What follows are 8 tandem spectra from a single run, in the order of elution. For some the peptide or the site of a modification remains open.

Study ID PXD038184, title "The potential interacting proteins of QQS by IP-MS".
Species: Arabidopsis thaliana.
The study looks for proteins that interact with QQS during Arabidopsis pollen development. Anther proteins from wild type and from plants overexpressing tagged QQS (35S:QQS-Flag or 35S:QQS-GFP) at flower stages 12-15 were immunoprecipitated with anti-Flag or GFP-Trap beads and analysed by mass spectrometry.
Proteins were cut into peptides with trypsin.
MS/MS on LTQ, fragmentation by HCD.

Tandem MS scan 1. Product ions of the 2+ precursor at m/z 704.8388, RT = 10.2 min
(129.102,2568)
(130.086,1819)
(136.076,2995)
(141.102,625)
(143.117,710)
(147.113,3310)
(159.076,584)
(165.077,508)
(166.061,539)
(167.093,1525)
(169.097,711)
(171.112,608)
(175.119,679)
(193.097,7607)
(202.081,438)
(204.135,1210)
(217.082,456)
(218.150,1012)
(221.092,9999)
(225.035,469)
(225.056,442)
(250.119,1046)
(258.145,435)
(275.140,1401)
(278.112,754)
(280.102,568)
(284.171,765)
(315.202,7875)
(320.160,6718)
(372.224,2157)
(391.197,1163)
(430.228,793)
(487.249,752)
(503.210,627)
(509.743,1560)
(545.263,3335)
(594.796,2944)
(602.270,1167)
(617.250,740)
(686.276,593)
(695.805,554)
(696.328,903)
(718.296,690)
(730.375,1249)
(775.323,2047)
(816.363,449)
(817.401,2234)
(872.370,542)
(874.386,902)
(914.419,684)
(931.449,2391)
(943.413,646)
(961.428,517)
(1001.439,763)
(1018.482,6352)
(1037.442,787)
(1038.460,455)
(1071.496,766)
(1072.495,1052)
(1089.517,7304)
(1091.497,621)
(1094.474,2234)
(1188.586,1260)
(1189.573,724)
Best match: GYVASNSKD[+57.0215]DPAK
ID confidence: about even, 50%
Alternatives: GYVASNSKDD[+57.0215]PAK (less likely, 20%); something else (less likely, 30%)
Same sequence; the site is what is uncertain.
Fragment assignments for the leading candidate: 147.11: y1, 218.15: y2, 315.20: y3, 430.23: y4, 730.38: y6, 817.40: y7, 931.45: y8, 1018.48: y9, 509.74: y9^2+, 1089.52: y10, 545.26: y10^2+, 1188.59: y11, 594.80: y11^2+, 221.09: b2, 320.16: b3, 391.20: b4, 1094.47: b10, 129.10: y1-18, 130.09: y1-17, 914.42: y8-17, 1071.50: y10-18, 1072.50: y10-17, 961.43: b9-18, 193.10: a2, 696.33: precursor-17^2+, 141.10: internal PA-28, 143.12: internal VA-28, 159.08: internal AS, 169.10: internal PA, 171.11: internal VA, 202.08: internal SN, 258.15: internal VAS, 503.21: internal SKD[+57.0215]D, 136.08: immonium Y

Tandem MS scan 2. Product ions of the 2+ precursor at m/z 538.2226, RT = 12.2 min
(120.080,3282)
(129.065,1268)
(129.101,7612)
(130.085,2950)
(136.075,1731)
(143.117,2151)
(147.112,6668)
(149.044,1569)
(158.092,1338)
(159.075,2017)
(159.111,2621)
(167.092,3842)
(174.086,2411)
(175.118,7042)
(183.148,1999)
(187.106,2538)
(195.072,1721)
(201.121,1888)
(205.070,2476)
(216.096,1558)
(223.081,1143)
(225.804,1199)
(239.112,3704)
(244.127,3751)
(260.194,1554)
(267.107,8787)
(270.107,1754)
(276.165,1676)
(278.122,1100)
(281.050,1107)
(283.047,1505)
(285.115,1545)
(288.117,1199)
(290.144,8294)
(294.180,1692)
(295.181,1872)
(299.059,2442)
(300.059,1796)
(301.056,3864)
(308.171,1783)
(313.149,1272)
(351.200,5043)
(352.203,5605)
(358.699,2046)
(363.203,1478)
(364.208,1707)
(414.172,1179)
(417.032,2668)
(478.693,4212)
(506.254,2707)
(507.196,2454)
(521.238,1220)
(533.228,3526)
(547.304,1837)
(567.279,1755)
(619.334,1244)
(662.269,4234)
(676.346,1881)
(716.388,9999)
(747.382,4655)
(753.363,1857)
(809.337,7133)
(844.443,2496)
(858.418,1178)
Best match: [+27.9949]-THFEAGDDR
ID confidence: more likely than not, 75%
Alternatives: T[+27.9949]HFEAGDDR (less likely, 10%); something else (less likely, 15%)
Same sequence; the site is what is uncertain.
Fragment assignments for the leading candidate: 175.12: y1, 290.14: y2, 533.23: y5, 662.27: y6, 809.34: y7, 267.11: b2, 414.17: b3, 158.09: y1-17, 239.11: a2, 120.08: immonium F

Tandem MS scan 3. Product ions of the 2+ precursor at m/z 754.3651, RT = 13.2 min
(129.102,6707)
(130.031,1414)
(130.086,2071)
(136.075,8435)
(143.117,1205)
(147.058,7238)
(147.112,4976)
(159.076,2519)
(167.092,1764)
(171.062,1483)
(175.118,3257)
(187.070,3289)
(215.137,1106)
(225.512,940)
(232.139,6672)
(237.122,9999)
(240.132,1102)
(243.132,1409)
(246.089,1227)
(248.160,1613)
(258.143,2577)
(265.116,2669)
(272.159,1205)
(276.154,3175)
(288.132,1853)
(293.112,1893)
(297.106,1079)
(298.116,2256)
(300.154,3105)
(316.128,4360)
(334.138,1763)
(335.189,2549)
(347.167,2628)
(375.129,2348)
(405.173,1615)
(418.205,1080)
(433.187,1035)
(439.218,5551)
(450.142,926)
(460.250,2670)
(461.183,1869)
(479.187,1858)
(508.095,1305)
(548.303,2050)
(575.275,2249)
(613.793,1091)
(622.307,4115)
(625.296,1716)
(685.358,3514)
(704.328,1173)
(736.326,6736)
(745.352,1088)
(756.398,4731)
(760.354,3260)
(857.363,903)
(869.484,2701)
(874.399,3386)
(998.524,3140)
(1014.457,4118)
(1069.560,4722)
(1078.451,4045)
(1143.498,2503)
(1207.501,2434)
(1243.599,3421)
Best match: TYC[+71.0371]AEIAHNVSTK
ID confidence: highly likely, 90%
Fragment assignments: 147.11: y1, 248.16: y2, 335.19: y3, 548.30: y5, 685.36: y6, 756.40: y7, 869.48: y8, 998.52: y9, 1069.56: y10, 1243.60: y11, 622.31: y11^2+, 265.12: b2, 129.10: y1-18, 130.09: y1-17, 613.79: y11-17^2+, 237.12: a2, 745.35: precursor-18^2+, 375.13: internal C[+71.0371]AE, 136.08: immonium Y

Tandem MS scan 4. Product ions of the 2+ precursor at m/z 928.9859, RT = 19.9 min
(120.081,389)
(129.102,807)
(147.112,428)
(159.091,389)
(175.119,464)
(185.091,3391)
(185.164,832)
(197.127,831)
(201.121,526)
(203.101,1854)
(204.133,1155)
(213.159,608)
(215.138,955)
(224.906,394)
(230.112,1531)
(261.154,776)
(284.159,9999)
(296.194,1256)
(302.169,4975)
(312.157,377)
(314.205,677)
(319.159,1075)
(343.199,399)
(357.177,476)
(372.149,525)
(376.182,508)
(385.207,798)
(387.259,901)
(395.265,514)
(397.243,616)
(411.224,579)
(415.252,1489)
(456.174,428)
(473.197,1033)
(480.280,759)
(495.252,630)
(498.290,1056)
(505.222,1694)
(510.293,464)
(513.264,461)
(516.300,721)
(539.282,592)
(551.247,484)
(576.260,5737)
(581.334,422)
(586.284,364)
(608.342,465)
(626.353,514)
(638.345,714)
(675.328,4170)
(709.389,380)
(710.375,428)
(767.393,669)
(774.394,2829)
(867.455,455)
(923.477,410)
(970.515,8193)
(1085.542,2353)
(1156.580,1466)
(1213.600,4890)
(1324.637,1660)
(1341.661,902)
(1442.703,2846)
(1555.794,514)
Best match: TTVITQGADPVVVAED[+57.0215]GK
ID confidence: about even, 40%
Alternatives: TTVITQGADPVVVAE[+57.0215]DGK (less likely, 30%); something else (less likely, 30%)
Same sequence; the site is what is uncertain.
Fragment assignments for the leading candidate: 147.11: y1, 204.13: y2, 376.18: y3, 505.22: y4, 576.26: y5, 675.33: y6, 774.39: y7, 970.52: y9, 1085.54: y10, 1156.58: y11, 1213.60: y12, 1341.66: y13, 1442.70: y14, 1555.79: y15, 203.10: b2, 302.17: b3, 415.25: b4, 516.30: b5, 129.10: y1-18, 1324.64: y13-17, 185.09: b2-18, 284.16: b3-18, 397.24: b4-18, 498.29: b5-18, 626.35: b6-18, 387.26: a4, 185.16: internal VI-28, 197.13: internal PV, 201.12: internal TV, 213.16: internal VI, 215.14: internal IT, 230.11: internal TQ, 296.19: internal PVV, 312.16: internal DPV, 314.21: internal TVI, 372.15: internal QGAD, 395.27: internal PVVV, 411.22: internal DPVV

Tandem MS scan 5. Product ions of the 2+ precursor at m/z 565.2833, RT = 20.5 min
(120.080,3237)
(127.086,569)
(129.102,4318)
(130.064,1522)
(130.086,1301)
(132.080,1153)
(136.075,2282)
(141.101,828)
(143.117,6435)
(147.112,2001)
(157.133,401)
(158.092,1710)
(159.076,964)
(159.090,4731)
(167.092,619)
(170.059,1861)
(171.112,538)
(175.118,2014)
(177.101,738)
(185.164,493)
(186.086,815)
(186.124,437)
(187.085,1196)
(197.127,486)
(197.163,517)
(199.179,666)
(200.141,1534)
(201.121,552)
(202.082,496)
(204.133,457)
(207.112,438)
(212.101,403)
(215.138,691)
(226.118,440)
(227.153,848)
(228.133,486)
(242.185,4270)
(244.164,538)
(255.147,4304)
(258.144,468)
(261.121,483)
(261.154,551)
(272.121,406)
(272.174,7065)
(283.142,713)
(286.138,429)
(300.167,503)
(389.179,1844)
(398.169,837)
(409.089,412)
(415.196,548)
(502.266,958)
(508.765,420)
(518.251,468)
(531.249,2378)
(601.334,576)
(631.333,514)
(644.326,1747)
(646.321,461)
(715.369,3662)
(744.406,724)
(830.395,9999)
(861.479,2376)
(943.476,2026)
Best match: WIDALSD[+57.0215]PR
ID confidence: more likely than not, 75%
Alternatives: something else (less likely, 25%)
Fragment assignments: 175.12: y1, 272.17: y2, 531.25: y4, 644.33: y5, 715.37: y6, 830.40: y7, 943.48: y8, 300.17: b2, 415.20: b3, 158.09: y1-17, 255.15: y2-17, 201.12: internal LS, 159.09: immonium W

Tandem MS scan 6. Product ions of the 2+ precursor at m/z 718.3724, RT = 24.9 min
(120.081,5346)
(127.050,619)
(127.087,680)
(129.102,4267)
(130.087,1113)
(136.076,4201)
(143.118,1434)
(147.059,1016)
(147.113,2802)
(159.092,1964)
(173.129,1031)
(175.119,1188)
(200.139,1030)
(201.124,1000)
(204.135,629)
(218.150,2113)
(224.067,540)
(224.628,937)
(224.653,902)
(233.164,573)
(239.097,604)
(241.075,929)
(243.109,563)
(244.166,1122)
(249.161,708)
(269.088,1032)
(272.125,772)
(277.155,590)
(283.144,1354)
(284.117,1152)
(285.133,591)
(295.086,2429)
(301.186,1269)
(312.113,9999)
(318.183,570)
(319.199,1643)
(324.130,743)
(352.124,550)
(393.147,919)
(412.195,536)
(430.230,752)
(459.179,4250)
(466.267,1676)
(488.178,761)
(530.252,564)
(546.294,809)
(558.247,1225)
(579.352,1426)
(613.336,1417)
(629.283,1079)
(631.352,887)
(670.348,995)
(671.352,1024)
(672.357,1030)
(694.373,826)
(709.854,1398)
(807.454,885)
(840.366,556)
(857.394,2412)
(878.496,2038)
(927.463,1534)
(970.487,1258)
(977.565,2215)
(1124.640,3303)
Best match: C[+71.0371]HFVAIDIFTAK
ID confidence: highly likely, 90%
Fragment assignments: 147.11: y1, 218.15: y2, 319.20: y3, 466.27: y4, 579.35: y5, 694.37: y6, 807.45: y7, 878.50: y8, 977.57: y9, 1124.64: y10, 631.35: y11^2+, 312.11: b2, 459.18: b3, 558.25: b4, 629.28: b5, 857.39: b7, 970.49: b8, 129.10: y1-18, 130.09: y1-17, 200.14: y2-18, 201.12: y2-17, 301.19: y3-18, 147.06: a1, 284.12: a2, 530.25: a4, 709.85: precursor-17^2+, 285.13: internal HF, 318.18: internal FVA, 120.08: immonium F

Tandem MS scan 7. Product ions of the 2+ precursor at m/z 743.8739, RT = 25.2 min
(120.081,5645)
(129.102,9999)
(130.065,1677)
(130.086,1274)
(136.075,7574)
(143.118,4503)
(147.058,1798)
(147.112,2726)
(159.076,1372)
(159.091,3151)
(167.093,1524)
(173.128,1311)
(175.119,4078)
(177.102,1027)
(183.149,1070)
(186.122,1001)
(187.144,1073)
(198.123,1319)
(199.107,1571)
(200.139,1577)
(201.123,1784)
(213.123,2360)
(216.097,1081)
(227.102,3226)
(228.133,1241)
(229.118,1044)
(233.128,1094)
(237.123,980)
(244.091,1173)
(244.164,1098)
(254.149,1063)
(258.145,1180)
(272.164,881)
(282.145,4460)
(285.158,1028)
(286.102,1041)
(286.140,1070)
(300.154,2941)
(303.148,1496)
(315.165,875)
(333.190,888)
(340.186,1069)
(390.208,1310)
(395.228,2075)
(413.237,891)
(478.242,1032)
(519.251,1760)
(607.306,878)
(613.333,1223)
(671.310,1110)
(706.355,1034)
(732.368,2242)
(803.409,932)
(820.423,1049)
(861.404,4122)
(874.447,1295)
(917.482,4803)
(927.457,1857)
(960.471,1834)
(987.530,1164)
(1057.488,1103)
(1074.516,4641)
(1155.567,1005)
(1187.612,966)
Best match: [+27.9949]-LASINVENVETNR
ID confidence: highly likely, 85%
Alternatives: something else (less likely, 15%)
Fragment assignments: 175.12: y1, 390.21: y3, 519.25: y4, 732.37: y6, 861.40: y7, 960.47: y8, 1074.52: y9, 1187.61: y10, 213.12: b2, 300.15: b3, 413.24: b4, 1057.49: y9-17, 282.15: b3-18, 395.23: b4-18, 272.16: a3, 315.17: internal SIN

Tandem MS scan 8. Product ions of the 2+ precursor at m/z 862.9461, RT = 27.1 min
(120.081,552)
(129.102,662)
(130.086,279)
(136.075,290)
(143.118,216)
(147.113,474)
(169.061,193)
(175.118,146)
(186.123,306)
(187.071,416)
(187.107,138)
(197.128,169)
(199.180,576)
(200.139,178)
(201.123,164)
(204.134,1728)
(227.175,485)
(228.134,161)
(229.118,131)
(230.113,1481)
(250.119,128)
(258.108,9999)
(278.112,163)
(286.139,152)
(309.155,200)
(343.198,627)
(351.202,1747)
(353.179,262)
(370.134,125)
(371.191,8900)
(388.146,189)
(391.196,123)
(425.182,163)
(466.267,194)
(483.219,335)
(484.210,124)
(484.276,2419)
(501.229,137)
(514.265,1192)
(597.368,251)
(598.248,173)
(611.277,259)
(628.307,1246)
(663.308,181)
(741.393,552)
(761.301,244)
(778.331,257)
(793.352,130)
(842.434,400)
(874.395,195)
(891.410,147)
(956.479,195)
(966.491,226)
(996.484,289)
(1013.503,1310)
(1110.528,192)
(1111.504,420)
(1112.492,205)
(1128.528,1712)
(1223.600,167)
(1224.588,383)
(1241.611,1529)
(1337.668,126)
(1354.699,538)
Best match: [+27.9949]-TGALLLDGNTLNYFGK
ID confidence: highly likely, 85%
Alternatives: something else (less likely, 15%)
Fragment assignments: 147.11: y1, 204.13: y2, 351.20: y3, 514.27: y4, 628.31: y5, 741.39: y6, 842.43: y7, 956.48: y8, 1013.50: y9, 1128.53: y10, 1241.61: y11, 1354.70: y12, 187.07: b2, 258.11: b3, 371.19: b4, 484.28: b5, 129.10: y1-18, 130.09: y1-17, 186.12: y2-18, 187.11: y2-17, 611.28: y5-17, 996.48: y9-17, 1110.53: y10-18, 1111.50: y10-17, 1223.60: y11-18, 1224.59: y11-17, 1337.67: y12-17, 169.06: b2-18, 353.18: b4-18, 466.27: b5-18, 966.49: b10-18, 230.11: a3, 343.20: a4, 199.18: internal LL-28, 200.14: internal LN-28, 201.12: internal LD-28, 227.18: internal LL, 228.13: internal LN, 229.12: internal LD, 250.12: internal NY-28, 278.11: internal NY, 286.14: internal LDG, 388.15: internal DGNT, 391.20: internal LNY, 425.18: internal NYF, 120.08: immonium F, 136.08: immonium Y